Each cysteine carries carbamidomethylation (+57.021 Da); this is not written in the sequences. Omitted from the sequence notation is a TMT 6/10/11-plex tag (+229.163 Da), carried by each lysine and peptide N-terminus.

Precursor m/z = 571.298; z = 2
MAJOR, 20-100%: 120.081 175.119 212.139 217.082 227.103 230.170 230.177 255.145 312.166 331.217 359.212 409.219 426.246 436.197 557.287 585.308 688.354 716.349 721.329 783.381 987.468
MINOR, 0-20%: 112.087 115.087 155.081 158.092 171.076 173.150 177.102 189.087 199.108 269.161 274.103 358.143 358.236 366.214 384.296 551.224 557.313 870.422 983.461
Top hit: EPEMPGPR (0.99)
Mods: only the fixed ones; Formula: C46[13C]4H81N12[15N]O15S; Theoretical neutral mass: 1140.5800 Da; Bonds covered: 5 of 7; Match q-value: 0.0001; Source protein: Protein DEK (DEK, P35659); Residues: 22-29; Species: Homo sapiens; Order not shown by the fragments: P2-E3, P5-G6
Fragment annotation:
m/z 175.119: y1+
m/z 426.246: y4+
m/z 557.287: y5+
m/z 783.381: y7+
m/z 359.212: b1+
m/z 585.308: b3+
m/z 716.349: b4+
m/z 870.422: b6+
m/z 158.092: y1-NH3+
m/z 255.145: y2-NH3+
m/z 312.166: y3-NH3+
m/z 409.219: y4-NH3+
m/z 331.217: a1+
m/z 557.313: a3+
m/z 688.354: a4+
m/z 155.081: internal-PG
m/z 199.108: internal-PE-CO
m/z 227.103: internal-PE
m/z 358.143: internal-PEM
m/z 112.087: immonium R-NH3
m/z 230.170: whole tag

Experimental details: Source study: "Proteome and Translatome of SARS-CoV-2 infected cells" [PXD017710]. Sample: Homo sapiens. Sample details: run type: fraction series; material: cells; fraction: 1. Proteolysis: trypsin. MS instrument: Q Exactive HF | fragmentation: HCD.